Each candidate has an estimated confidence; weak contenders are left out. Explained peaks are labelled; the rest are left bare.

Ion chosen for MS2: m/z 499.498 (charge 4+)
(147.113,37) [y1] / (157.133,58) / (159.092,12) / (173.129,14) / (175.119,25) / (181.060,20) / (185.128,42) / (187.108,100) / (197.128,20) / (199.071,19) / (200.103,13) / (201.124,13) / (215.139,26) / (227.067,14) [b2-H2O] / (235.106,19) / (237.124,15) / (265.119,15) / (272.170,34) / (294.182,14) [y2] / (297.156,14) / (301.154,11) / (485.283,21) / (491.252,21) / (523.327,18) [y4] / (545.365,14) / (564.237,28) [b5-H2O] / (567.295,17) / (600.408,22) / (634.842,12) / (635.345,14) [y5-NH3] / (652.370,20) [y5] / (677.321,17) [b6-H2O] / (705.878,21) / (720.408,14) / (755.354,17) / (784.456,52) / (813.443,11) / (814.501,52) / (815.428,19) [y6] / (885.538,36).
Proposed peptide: EDSIHILNEEYETKFK (90%)
Chemical formula: C89H135N21O31 | Source protein: Golgin subfamily A member 4 (GOLGA4, Q13439) | Species: Homo sapiens | Residues the ladder does not order: E1-E10, T13-K14

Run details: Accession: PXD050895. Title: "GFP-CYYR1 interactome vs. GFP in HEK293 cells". Species: Homo sapiens. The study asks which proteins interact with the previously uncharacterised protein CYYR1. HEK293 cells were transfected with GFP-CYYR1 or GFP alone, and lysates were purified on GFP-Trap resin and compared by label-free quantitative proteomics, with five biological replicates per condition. Recorded for this sample: strain: HEK293; material: cell lysate; extract: GFP-Trap affinity pull-down. Digestion enzyme: trypsin. Peptides were fragmented with HCD and the spectra were recorded on Q Exactive HF-X.